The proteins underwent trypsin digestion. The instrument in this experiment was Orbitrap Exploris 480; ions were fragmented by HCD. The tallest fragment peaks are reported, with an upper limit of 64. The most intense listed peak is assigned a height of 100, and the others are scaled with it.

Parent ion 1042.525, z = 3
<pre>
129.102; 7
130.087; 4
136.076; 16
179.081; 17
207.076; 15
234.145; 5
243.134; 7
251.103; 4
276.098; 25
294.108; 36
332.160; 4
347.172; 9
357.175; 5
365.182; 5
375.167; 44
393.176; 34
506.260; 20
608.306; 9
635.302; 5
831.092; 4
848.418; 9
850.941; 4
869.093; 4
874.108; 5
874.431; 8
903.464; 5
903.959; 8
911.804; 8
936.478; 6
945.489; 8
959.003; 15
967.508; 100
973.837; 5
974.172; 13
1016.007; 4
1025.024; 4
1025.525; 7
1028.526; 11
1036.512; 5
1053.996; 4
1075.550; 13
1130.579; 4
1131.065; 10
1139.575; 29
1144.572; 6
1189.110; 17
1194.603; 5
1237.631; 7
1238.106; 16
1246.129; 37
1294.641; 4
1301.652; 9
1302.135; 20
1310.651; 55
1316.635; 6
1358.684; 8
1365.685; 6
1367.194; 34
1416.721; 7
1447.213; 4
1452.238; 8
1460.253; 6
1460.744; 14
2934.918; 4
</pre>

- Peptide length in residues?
  27 residues long.

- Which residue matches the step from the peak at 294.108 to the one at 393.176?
  The gap equals 99.068 and corresponds to valine (V), which has a residue mass of 99.068.

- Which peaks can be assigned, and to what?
  y1-H2O (129.102), y1-NH3 (130.087), imm Y (136.076), a1 (179.081), b1 (207.076), y2 (234.145), internal-LE (243.134), internal-YS (251.103), b2-H2O (276.098), b2 (294.108), internal-LEN (357.175), a3 (365.182), b3-H2O (375.167), b3 (393.176), b4 (506.260), y5 (608.306), b5 (635.302), b7 (848.418), y24^3 (911.804), y8 (936.478), y17-NH3^2 (959.003), y17^2 (967.508), y26^3 (973.837), y26^3 isotope (974.172), y18-H2O^2 (1016.007), y18^2 (1025.024), y18^2 isotope (1025.525), precursor-H2O^3 (1036.512), y19^2 (1075.550), y20-H2O^2 (1130.579), y20-NH3^2 (1131.065), y20^2 (1139.575), y21^2 (1189.110), y22^2 (1246.129), y23-H2O^2 (1301.652), y23-NH3^2 (1302.135), y23^2 (1310.651), y24-NH3^2 (1358.684), y24^2 (1367.194), y25^2 (1416.721), y26^2 (1460.253), y26^2 isotope (1460.744)

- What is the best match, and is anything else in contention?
  [+43.0058]-YSVLENVQTDPTSLRATRDNITPNYSK
Confidence: 0.90